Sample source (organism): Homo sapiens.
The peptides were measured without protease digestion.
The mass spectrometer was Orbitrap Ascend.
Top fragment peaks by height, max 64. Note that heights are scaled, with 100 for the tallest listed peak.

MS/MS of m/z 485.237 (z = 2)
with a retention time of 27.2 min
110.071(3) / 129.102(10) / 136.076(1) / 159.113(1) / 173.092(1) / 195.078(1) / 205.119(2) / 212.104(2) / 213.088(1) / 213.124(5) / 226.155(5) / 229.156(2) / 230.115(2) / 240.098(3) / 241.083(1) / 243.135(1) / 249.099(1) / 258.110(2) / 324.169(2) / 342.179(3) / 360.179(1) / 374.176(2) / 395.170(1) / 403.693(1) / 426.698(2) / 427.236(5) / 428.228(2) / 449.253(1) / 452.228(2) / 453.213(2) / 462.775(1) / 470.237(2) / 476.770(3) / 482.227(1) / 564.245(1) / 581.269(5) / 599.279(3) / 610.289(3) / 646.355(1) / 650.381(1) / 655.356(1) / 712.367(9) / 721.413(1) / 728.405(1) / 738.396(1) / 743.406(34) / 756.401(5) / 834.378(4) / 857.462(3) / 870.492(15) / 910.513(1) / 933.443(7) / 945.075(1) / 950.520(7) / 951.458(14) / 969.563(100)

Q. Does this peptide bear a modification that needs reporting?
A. None.

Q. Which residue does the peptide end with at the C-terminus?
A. V (valine).

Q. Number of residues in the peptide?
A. 8 residues long.

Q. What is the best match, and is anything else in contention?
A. QELEQHSV - almost certain, 99%

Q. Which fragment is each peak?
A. 110.071 = imm H | 205.119 = y2 | 230.115 = a2 | 240.098 = b2-H2O | 241.083 = b2-NH3 | 258.110 = b2 | 324.169 = y3-H2O | 342.179 = y3 | 374.176 = b6-H2O++ | 426.698 = b7++ | 452.228 = y4-H2O | 453.213 = y4-NH3 | 470.237 = y4 | 482.227 = b4-H2O | 581.269 = y5-H2O | 599.279 = y5 | 610.289 = b5-H2O | 712.367 = y6 | 834.378 = b7-H2O